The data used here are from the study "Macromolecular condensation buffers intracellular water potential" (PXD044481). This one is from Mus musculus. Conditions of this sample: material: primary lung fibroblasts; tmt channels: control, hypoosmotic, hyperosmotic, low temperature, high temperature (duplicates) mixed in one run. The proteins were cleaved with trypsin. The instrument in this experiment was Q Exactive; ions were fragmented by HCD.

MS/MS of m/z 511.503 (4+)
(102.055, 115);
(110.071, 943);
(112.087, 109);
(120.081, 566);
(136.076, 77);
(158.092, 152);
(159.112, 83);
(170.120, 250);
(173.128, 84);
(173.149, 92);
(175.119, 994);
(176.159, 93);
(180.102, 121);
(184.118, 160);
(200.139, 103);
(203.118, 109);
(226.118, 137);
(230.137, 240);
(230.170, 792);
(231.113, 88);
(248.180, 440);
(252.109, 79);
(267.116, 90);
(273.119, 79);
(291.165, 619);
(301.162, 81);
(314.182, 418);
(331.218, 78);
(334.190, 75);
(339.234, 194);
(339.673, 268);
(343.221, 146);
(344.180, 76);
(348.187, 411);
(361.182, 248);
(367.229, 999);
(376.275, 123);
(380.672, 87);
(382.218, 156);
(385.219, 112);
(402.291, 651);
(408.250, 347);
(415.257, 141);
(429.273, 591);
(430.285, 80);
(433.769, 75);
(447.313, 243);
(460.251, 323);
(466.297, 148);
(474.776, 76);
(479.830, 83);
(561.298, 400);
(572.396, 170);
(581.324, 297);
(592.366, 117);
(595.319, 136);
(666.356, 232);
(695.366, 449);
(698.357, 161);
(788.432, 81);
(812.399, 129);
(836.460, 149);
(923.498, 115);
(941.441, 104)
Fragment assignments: 175.119: y1, 361.182: y3, 460.251: y4, 561.298: y5, 698.357: y6, 812.399: y7, 941.441: y8, 367.229: b1, 184.118: b1^2, 466.297: b2, 581.324: b3, 291.165: b3^2, 695.366: b4, 348.187: b4^2, 158.092: y1-NH3, 273.119: y2-NH3, 339.673: b4-NH3^2, 339.234: a1, 252.109: NH internal, 102.055: imm. E, 110.071: imm. H, 112.087: imm. R-NH3, 120.081: imm. F, 230.170: whole tag
First choice: (tmt)-HVDNIM(ox)FENHTVADR - 0.99
Molecular formula: C84[13C]4H136N25[15N]O28S
Theoretical neutral mass: 2041.9843 Da
Explained intensity: 57%
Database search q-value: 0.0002
Source protein: Nuclear protein localization protein 4 homolog (Nploc4, P60670)
Residues: 222-236